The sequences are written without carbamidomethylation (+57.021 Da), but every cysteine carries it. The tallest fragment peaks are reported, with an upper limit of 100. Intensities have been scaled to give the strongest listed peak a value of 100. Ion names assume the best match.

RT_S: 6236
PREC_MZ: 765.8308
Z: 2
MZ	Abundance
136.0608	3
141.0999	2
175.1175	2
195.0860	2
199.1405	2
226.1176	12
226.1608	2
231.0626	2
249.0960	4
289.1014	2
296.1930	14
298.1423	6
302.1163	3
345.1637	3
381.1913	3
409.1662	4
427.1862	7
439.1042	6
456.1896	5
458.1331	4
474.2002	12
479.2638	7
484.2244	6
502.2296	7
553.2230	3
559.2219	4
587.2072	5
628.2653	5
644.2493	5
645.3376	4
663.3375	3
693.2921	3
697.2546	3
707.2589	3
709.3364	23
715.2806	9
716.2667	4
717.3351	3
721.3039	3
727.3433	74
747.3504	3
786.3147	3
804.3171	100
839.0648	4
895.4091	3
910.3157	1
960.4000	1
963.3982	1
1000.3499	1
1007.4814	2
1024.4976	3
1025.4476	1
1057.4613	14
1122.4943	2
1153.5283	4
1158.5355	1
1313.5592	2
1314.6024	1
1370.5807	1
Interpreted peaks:
804.3171,y(8)
727.3433,b(7)
709.3364,b(7)-H2O
1057.4613,y(11)
474.2002,b(4)
226.1176,int PQ
479.2638,int PQPGV
456.1896,b(4)-H2O
628.2653,b(6)
1153.5283,b(11)
707.2589,y(7)
786.3147,y(8)-H2O
1313.5592,b(12)
1370.5807,b(13)
960.4000,y(10)
Best hit: M[Oxidation]TPQPGVPAEECGAA
Estimated confidence: confident
Theoretical neutral mass: 1529.6490 Da | Explained intensity: 63% | Precursor neutral mass: 1529.647 Da | Cleavage: one end was not made by the enzyme | Residues whose order the peaks leave open: M1-Q4, A9-E11

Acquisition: Sample details: organism: Physcomitrella patens. Protein cleavage by trypsin. The measurements were made on TripleTOF 5600.